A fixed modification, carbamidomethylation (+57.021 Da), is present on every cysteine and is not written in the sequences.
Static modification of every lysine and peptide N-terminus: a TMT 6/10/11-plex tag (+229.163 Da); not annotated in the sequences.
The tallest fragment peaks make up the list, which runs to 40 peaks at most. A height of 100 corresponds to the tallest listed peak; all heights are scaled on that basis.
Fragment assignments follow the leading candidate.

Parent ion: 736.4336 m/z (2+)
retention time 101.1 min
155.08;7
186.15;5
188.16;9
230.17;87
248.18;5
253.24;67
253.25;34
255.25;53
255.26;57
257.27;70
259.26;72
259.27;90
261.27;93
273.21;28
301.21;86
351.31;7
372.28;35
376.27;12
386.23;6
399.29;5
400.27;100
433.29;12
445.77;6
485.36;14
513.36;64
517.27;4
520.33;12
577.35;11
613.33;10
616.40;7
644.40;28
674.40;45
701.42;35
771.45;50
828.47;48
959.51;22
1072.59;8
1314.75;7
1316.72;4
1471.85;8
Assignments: 155.08 internal GP; 230.17 cleaved tag; 273.21 a1; 301.21 b1; 372.28 a2; 376.27 y1; 386.23 y6++; 400.27 b2; 433.29 y2; 485.36 a3; 513.36 b3; 520.33 y3; 577.35 y4; 616.40 a4; 644.40 b4; 674.40 y5; 701.42 b5; 771.45 y6; 828.47 y7; 959.51 y8; 1072.59 y9; 1471.85 parent
Top candidate: AVIMGPPGSGK (99%)
Mods: only the fixed ones | Elemental formula: C60[13C]8H116N14[15N]2O17S | Matched intensity: 55% | Neutral mass: 1470.853 Da

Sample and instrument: The sample originates from Mytilus galloprovincialis. Sample conditions: material: oocytes; multiplexed conditions: seawater control, DMSO 1.5 M, ethylene glycol 1.5 M, each cryoprotectant with flash freezing or monitored slow freezing; fraction: 7. Proteins were subjected to digestion with trypsin. Instrument used: LTQ Orbitrap Elite.